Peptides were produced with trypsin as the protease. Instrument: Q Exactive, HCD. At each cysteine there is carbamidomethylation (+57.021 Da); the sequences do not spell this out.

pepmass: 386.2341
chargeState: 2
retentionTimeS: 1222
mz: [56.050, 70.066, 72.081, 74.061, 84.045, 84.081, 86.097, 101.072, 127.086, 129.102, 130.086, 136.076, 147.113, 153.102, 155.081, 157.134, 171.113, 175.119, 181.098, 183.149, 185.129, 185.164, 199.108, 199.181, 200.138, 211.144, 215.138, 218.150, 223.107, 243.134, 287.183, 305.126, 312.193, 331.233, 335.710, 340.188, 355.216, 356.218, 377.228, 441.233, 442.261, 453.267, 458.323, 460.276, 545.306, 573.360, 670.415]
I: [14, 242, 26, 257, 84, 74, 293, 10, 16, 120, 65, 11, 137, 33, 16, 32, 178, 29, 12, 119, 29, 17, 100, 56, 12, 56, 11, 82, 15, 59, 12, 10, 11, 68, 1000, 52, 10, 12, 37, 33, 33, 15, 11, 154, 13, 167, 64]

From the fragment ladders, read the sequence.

At charge 2+, a precursor m/z of 386.2341 gives a neutral mass of 770.454 Da.

Reading the y ions from the C-terminus, with water plus a proton (19.018) as the start:
y1 147.113: +128.095 = K
y2 218.150: +71.037 = A
y3 331.233: +113.083 = L/I
y4 460.276: +129.043 = E
y5 573.360: +113.084 = L/I
y6 670.415: +97.055 = P
Last y -> MH+ (whole peptide): 101.05 = T

b series, N-terminal end first, starting from the mass of a proton (1.007):
b2 199.108: +198.101 = a gap (could be P + T, in either order)
b3 312.193: +113.085 = L/I
b4 441.233: +129.040 = E
MH+ minus water minus the last b ion: 312.22 = tentatively R + R

Peptide match TPIEIAK; calc. mass 770.454 Da. The masses do not tell L from I, so that choice is not read from the ladders.

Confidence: near certain
Interpreted peaks:
70.066  imm(P)
74.061  a1
84.045  imm(E-H2O)
84.081  imm(K-NH3)
86.097  imm(L/I)
129.102  y1-H2O
130.086  y1-NH3
147.113  y1
157.134  int(IA-CO)
171.113  a2
181.098  b2-H2O
183.149  int(PI-CO)
185.129  int(IA)
199.108  b2
200.138  y2-H2O
211.144  int(PI)
215.138  int(IE-CO)
218.150  y2
243.134  int(IE)
287.183  y5++
312.193  b3
331.233  y3
335.710  y6++
340.188  int(PIE)
356.218  int(IEI)
377.228  p-H2O++
441.233  b4
442.261  y4-H2O
453.267  int(PIEI)
460.276  y4
573.360  y5
670.415  y6